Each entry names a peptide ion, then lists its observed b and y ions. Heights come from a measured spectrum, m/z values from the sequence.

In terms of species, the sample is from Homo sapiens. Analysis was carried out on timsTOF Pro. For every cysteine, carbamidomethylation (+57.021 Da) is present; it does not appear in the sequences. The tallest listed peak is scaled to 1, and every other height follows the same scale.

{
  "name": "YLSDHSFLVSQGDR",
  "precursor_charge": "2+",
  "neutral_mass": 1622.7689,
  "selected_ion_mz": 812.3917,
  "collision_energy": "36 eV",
  "mzs": [277.1547,347.1674,475.2260,479.2137,562.2580,616.2725,661.3264,703.3046,774.4105,850.3730,921.4789,963.4570,1008.5109,1062.5255,1145.5698,1260.5967,1347.6288,1449.6644],
  "intensities": [0.28,0.73,0.58,0.71,0.72,0.29,1.00,0.15,0.73,0.65,0.25,0.13,0.44,0.42,0.42,0.25,0.46,0.32],
  "annotation": ["b(2)","y(3)","y(4)","b(4)","y(5)","b(5)","y(6)","b(6)","y(7)","b(7)","y(8)","b(8)","y(9)","b(9)","y(10)","y(11)","y(12)","b(13)"]
}

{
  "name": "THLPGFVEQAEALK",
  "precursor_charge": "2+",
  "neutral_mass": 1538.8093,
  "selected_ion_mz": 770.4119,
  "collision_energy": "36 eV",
  "mzs": [239.1139,352.1979,506.2722,531.3137,653.3406,659.3723,788.4149,881.4516,887.4833,1009.5101,1034.5516,1080.5472,1091.5731,1188.6260,1209.5898,1280.6270,1301.7100],
  "intensities": [0.72,0.91,0.08,0.12,0.13,0.25,0.12,0.08,0.14,0.16,0.15,0.04,0.07,1.00,0.14,0.09,0.21],
  "annotation": ["b(2)","b(3)","b(5)","y(5)","b(6)","y(6)","y(7)","b(8)","y(8)","b(9)","y(9)","b(10)","y(10)","y(11)","b(11)","b(12)","y(12)"]
}

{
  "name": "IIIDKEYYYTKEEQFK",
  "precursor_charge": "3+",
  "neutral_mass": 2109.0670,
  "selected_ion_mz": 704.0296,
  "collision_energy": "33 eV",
  "mzs": [227.1754,422.2398,438.2473,455.2375,536.7691,551.2824,618.3008,680.3250,699.8325,712.4240,764.3538,808.4199,828.4012,875.4873,885.9147,909.4677,942.4567,982.4880,998.9988,1038.5507,1072.5310,1201.6140,1235.5942,1302.6616,1398.6576],
  "intensities": [0.81,0.32,1.00,0.57,0.41,0.49,0.86,0.57,0.22,0.64,0.31,0.21,0.33,0.41,0.55,0.66,0.70,0.24,0.57,0.21,0.30,0.20,0.21,0.19,0.09],
  "annotation": ["b(2)","y(3)","b(7)++","y(7)++","y(8)++","y(4)","y(9)++","y(5)","y(10)++","b(6)","y(11)++","y(6)","y(12)++","b(7)","y(13)++","y(7)","y(14)++","b(15)++","y(15)++","b(8)","y(8)","b(9)","y(9)","b(10)","y(10)"]
}

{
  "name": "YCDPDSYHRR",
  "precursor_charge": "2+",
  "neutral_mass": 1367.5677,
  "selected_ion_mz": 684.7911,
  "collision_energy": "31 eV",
  "mzs": [324.1013,331.2201,439.1282,631.3423,651.2079,718.3743,930.4540,1045.4810,1194.4633],
  "intensities": [0.27,1.00,0.60,0.53,0.66,0.73,0.98,0.69,0.23],
  "annotation": ["b(2)","y(2)","b(3)","y(4)","b(5)","y(5)","y(7)","y(8)","b(9)"]
}

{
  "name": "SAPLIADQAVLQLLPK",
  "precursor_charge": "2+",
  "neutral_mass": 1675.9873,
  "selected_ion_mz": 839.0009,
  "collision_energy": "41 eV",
  "mzs": [244.1656,256.1292,357.2496,369.2133,482.2973,553.3344,598.3923,668.3614,711.4763,810.5447,867.4570,881.5818,966.5255,1009.6404,1124.6674,1195.7045,1207.6681,1308.7886,1421.8727,1518.9254],
  "intensities": [0.74,0.29,0.56,0.64,0.63,0.17,0.20,0.50,0.75,0.50,0.08,0.58,0.09,0.18,0.51,1.00,0.46,0.32,0.19,0.08],
  "annotation": ["y(2)","b(3)","y(3)","b(4)","b(5)","b(6)","y(5)","b(7)","y(6)","y(7)","b(9)","y(8)","b(10)","y(9)","y(10)","y(11)","b(12)","y(12)","y(13)","y(14)"]
}

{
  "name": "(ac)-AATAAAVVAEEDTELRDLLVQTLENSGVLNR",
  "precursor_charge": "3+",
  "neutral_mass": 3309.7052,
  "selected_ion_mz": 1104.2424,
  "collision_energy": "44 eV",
  "mzs": [289.1619,357.1768,402.2459,428.2140,499.2511,501.3144,558.3358,598.3195,615.8255,645.3679,697.3879,721.9017,759.4108,768.4250,878.4234,888.4534,914.0078,991.5075,1001.5374,1041.0416,1085.5950,1102.5851,1105.0709,1143.1084,1207.6298,1230.6437,1272.1510,1307.6696,1329.7122,1357.2037,1371.6274,1377.1957,1406.7380,1442.2566,1442.7961,1484.7115,1640.8126],
  "intensities": [0.80,1.00,0.80,0.76,0.59,0.26,0.62,0.62,0.58,0.55,0.50,0.57,0.42,0.52,0.67,0.58,0.59,0.63,0.13,0.48,0.24,0.22,0.84,0.51,0.43,0.62,0.10,0.22,0.55,0.12,0.23,0.10,0.52,0.56,0.48,0.12,0.33],
  "annotation": ["y(2)","b(4)","y(3)","b(5)","b(6)","y(4)","y(5)","b(7)","y(11)++","y(6)","b(8)","y(13)++","y(7)","b(9)","b(17)++","y(8)","y(16)++","b(19)++","y(9)","b(20)++","y(19)++","y(10)","b(21)++","y(20)++","y(21)++","y(11)","y(22)++","y(23)++","y(12)","y(24)++","b(14)","b(26)++","y(25)++","y(26)++","y(13)","b(15)","b(16)"]
}

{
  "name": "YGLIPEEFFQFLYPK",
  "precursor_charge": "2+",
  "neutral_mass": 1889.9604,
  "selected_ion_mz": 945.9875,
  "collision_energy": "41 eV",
  "mzs": [221.0921,244.1656,334.1761,407.2289,447.2602,520.3130,544.3130,667.3813,673.3555,795.4399,802.3981,942.5084,949.4666,1089.5768,1218.6194,1224.5935,1347.6620,1371.6620,1444.7147,1484.7460,1557.7988,1647.8093],
  "intensities": [0.47,0.10,1.00,0.21,0.34,0.35,0.18,0.20,0.08,0.12,0.08,0.15,0.08,0.16,0.27,0.21,0.11,0.08,0.38,0.04,0.04,0.15],
  "annotation": ["b(2)","y(2)","b(3)","y(3)","b(4)","y(4)","b(5)","y(5)","b(6)","y(6)","b(7)","y(7)","b(8)","y(8)","y(9)","b(10)","y(10)","b(11)","y(11)","b(12)","y(12)","b(13)"]
}

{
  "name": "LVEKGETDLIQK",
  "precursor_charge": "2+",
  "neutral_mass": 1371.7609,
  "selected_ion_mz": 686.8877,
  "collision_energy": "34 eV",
  "mzs": [213.1598,275.1714,342.2024,388.2554,470.2973,501.3395,527.3188,656.3614,717.4141,757.4091,846.4567,872.4360,903.4782,985.5201,1031.5731,1098.6041,1160.6157,1226.6627,1259.6842],
  "intensities": [0.67,0.68,0.62,0.68,0.32,0.65,0.51,0.44,0.30,0.57,0.62,0.16,1.00,0.59,0.33,0.35,0.79,0.48,0.32],
  "annotation": ["b(2)","y(2)","b(3)","y(3)","b(4)","y(4)","b(5)","b(6)","y(6)","b(7)","y(7)","b(8)","y(8)","b(9)","y(9)","b(10)","y(10)","b(11)","y(11)"]
}

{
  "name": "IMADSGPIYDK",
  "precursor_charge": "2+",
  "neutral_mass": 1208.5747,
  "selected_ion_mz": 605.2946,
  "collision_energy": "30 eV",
  "mzs": [245.1318,262.1397,316.1689,425.2031,431.1959,518.2279,575.2494,635.3399,672.3021,692.3614,779.3934,894.4203,948.4495,965.4575,1096.4979],
  "intensities": [0.34,0.25,0.18,0.63,0.26,0.38,0.23,0.25,0.10,0.38,0.50,0.54,0.09,1.00,0.44],
  "annotation": ["b(2)","y(2)","b(3)","y(3)","b(4)","b(5)","b(6)","y(5)","b(7)","y(6)","y(7)","y(8)","b(9)","y(9)","y(10)"]
}